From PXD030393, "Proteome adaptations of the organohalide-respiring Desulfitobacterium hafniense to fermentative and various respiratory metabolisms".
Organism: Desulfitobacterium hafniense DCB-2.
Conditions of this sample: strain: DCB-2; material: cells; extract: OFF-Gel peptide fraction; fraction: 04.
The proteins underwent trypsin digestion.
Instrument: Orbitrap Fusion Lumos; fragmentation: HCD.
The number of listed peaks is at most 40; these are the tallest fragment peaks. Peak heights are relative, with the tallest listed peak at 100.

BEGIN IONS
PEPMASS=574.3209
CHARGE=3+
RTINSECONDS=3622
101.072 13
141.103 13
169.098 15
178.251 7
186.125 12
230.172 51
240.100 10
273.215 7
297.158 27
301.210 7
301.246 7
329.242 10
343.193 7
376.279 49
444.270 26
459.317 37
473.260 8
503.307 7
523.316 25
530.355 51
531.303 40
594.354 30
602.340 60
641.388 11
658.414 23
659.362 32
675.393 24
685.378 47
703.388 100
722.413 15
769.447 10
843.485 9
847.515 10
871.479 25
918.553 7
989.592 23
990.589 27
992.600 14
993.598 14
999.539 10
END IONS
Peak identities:
101.072	immonium Q
141.103	PA-CO internal
169.098	PA internal
230.172	intact tag
297.158	PAQ internal
301.246	a1
329.242	b1
376.279	y1
444.270	b2
459.317	y2-CH4SO
503.307	a3
523.316	y2
530.355	y3-CH4SO
531.303	b3
594.354	y3
602.340	b4
658.414	y4-CH4SO
675.393	a5
685.378	b5-H2O
703.388	b5
722.413	y4
843.485	a7
871.479	b7
999.539	b8
Candidate: (tmt)-VDSATPAQQAM(ox)K(tmt) - 0.99
Modified residues: a TMT 6/10/11-plex tag on the N-terminus, oxidation on M11 and a TMT 6/10/11-plex tag on K12
Elemental formula: C67[13C]8H127N17[15N]2O24S
Mass error: +10.3 ppm
Intensity explained: 78%
Cleavages seen: 10 of 11
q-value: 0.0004
From protein: Peptidase U32 (Dhaf_0229, B8G0M8)
Protein positions: 455-466
Taxon: Desulfitobacterium hafniense
Measured neutral mass: 1719.941 Da
Order not shown by the fragments: P6-A7